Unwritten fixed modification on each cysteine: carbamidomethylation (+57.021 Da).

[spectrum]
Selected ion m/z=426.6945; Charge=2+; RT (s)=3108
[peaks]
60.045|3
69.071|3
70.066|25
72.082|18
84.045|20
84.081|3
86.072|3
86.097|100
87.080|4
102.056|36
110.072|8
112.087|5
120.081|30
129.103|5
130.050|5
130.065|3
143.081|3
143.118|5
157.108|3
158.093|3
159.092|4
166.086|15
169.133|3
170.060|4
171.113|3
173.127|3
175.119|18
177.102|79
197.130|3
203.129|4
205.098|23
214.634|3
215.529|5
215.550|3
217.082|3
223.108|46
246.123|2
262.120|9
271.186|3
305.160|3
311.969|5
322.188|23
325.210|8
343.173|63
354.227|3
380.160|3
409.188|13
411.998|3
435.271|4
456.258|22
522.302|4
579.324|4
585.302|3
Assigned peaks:
y1	175.119
y2	322.188
b2	217.082
y1-H2O	157.108
y1-NH3	158.093
y2-NH3	305.160
imm E-H2O	84.045
imm E	102.056
imm R-NH3	112.087
imm F	120.081
Possible peptides:
  TDGEQFR, 90%
Mods: none
Chemical formula: C35H53N11O14
Calculated mass: 851.3773 Da
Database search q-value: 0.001
Stretches of unproven order: T1-D2, G3-Q5

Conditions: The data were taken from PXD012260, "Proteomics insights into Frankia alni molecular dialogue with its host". Taxonomy: Frankia alni ACN14a. Conditions of this sample: strain: ACN14a. Digestion protease: trypsin. Instrument for these spectra: Q Exactive.